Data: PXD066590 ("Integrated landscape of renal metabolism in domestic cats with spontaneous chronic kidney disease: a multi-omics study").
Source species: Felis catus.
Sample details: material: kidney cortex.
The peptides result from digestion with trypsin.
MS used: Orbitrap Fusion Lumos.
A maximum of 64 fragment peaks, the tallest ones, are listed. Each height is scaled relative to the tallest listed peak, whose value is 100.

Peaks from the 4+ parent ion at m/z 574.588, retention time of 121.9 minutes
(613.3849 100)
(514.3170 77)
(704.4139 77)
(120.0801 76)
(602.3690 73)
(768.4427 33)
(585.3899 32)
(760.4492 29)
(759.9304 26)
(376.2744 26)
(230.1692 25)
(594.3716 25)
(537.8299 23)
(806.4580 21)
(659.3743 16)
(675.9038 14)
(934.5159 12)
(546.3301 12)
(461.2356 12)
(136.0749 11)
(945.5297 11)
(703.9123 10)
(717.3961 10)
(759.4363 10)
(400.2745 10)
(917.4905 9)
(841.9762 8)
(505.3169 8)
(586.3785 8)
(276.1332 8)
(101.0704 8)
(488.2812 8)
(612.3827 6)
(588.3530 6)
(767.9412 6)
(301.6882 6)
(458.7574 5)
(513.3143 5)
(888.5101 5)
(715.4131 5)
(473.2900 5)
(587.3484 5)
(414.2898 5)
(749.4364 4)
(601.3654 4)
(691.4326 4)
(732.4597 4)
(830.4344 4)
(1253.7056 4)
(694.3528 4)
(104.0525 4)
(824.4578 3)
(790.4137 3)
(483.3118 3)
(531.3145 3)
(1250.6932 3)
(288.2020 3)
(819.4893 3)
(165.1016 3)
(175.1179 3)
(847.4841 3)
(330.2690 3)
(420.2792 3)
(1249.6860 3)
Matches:
- [+229.1629]-GINVFQGYLK[+229.1629]DPEK[+229.1629]	99%
Formula: C98[13C]12H174N21[15N]3O28
Explained intensity: 79%
Bond coverage: 12 of 13
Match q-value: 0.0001
Species: Felis catus
Stretches of unproven order: G1-I2
Ions assigned: 101.0704 (immonium Q), 120.0801 (immonium F), 136.0749 (immonium Y), 230.1692 (cleaved tag), 276.1332 (internal FQ), 301.6882 (y3 2+), 376.2744 (y1), 400.2745 (b2), 473.2900 (internal K[+229.1629]D), 505.3169 (y2), 514.3170 (b3), 537.8299 (y5 2+), 585.3899 (a4), 586.3785 (internal LK[+229.1629]D), 594.3716 (y6 2+), 602.3690 (y3), 613.3849 (b4), 675.9038 (y7 2+), 691.4326 (internal GYLK[+229.1629]), 704.4139 (y8 2+), 717.3961 (y4), 732.4597 (a5), 749.4364 (internal YLK[+229.1629]D), 759.4363 (y9-H2O 2+), 759.9304 (y9-NH3 2+), 760.4492 (b5), 768.4427 (y9 2+), 841.9762 (y10 2+), 847.4841 (b11 2+), 888.5101 (b6), 945.5297 (b7)